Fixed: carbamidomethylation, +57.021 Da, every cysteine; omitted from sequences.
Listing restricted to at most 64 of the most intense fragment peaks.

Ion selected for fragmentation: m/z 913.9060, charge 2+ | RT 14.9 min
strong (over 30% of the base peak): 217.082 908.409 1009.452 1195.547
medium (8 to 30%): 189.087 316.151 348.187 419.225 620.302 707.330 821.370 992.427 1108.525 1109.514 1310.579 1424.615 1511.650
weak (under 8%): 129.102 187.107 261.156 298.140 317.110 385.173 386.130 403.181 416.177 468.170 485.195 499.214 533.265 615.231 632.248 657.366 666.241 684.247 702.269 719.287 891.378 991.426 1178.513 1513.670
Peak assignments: 261.16 is y2 | 348.19 is y3 | 419.23 is y4 | 533.27 is y5 | 620.30 is y6 | 707.33 is y7 | 821.37 is y8 | 908.41 is y9 | 1009.45 is y10 | 1108.53 is y11 | 1195.55 is y12 | 1310.58 is y13 | 1424.62 is y14 | 1511.65 is y15 | 217.08 is b2 | 316.15 is b3 | 403.18 is b4 | 632.25 is b6 | 719.29 is b7 | 129.10 is y1-H2O | 891.38 is y9-NH3 | 991.43 is y10-H2O | 992.43 is y10-NH3 | 1178.51 is y12-NH3 | 298.14 is b3-H2O | 385.17 is b4-H2O | 499.21 is b5-H2O | 615.23 is b6-NH3 | 702.27 is b7-NH3 | 189.09 is a2 | 187.11 is internal-VS | 317.11 is internal-SND | 416.18 is internal-VSND
Assignment: SEVSNDSVTSNSSNASNK, secure, 99%
PTMs: none | Formula: C69H115N23O35 | Precursor error: +2.7 ppm | Explained intensity: 93% | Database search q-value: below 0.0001 | Precursor neutral mass: 1825.797 Da | Order not shown by the fragments: S1-E2, N17-K18

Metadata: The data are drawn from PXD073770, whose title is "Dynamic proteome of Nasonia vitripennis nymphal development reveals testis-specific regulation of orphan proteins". This one is from Nasonia vitripennis. For digestion, trypsin was used. Recorded on Q Exactive HF.